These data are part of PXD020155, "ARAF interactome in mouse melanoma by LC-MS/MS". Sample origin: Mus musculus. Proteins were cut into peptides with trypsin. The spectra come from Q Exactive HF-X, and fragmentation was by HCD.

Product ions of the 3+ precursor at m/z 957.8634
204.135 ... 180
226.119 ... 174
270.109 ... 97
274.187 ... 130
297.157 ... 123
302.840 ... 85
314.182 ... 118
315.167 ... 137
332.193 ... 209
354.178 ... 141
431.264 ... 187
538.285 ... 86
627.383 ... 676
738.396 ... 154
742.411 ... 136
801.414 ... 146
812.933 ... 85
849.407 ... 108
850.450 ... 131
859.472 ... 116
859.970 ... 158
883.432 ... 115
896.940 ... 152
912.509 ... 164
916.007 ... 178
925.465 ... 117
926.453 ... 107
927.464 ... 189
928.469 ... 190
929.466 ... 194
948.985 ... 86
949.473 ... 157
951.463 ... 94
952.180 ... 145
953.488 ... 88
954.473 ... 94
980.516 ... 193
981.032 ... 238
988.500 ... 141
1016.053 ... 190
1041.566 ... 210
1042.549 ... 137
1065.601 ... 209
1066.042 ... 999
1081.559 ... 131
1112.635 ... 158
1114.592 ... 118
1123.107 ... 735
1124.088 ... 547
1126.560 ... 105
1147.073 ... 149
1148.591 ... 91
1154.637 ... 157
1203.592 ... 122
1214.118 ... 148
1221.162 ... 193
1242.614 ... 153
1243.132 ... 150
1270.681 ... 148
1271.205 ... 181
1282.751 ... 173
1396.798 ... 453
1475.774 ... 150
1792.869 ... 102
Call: VTNRNITLSLVANPSHLEAVDPVVQGK
Confidence in the match: near certain
Modifications: none; Calculated monoisotopic mass: 2870.5614 Da; Precursor error: +2.4 ppm; Bond coverage: 14 of 26; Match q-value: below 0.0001; Source protein: 2-oxoglutarate dehydrogenase-like, mitochondrial (Ogdhl, E9Q7L0); Precursor neutral mass: 2870.568 Da
Fragment ions:
204.135 y2
297.157 b3-18
314.182 y3-18
315.167 b3
332.193 y3
431.264 y4
627.383 y6
738.396 y14^2
742.411 y7
850.450 b16-18^2
859.472 b16^2
859.970 b16^2+i
912.509 b8
916.007 b17^2
952.180 prec-17^3
980.516 b18^2
1016.053 b19^2
1041.566 y10
1065.601 b20^2
1112.635 b10
1114.592 b21-17^2
1123.107 b21^2
1154.637 y11
1221.162 b23^2
1270.681 b24^2
1282.751 b12
1396.798 b13
1475.774 y14